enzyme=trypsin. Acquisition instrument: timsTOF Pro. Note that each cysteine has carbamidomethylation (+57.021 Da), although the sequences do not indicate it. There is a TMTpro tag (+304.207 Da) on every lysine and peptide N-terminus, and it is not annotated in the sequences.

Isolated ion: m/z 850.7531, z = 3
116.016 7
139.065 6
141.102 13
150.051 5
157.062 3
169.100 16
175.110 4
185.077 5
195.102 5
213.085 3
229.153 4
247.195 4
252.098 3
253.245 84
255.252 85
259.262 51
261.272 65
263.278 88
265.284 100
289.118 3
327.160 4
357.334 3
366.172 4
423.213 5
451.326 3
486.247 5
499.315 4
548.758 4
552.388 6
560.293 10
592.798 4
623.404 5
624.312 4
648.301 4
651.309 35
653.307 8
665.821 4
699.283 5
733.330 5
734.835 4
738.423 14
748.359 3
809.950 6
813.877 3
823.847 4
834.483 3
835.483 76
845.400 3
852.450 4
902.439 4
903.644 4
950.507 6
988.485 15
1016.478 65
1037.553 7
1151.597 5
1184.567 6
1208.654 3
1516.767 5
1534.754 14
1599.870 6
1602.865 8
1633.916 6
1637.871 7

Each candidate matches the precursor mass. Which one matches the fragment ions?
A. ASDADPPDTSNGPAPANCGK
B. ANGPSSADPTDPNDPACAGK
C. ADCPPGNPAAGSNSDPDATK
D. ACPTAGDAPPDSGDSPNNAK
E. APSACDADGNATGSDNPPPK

C, namely ADCPPGNPAAGSNSDPDATK. The number of matched b and y ions is 3 for A, 1 for B, 14 for C, 1 for D and 1 for E.

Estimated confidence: 99%
Fragment matches:
ion	m/z
y1	451.33
y3	623.40
b3	651.31
y4	738.42
b4	748.36
y5	835.48
b5	845.40
b6	902.44
y6	950.51
a7	988.49
b7	1016.48
y7	1037.55
y8	1151.60
b9	1184.57
y13-H2O	1516.77
y13	1534.75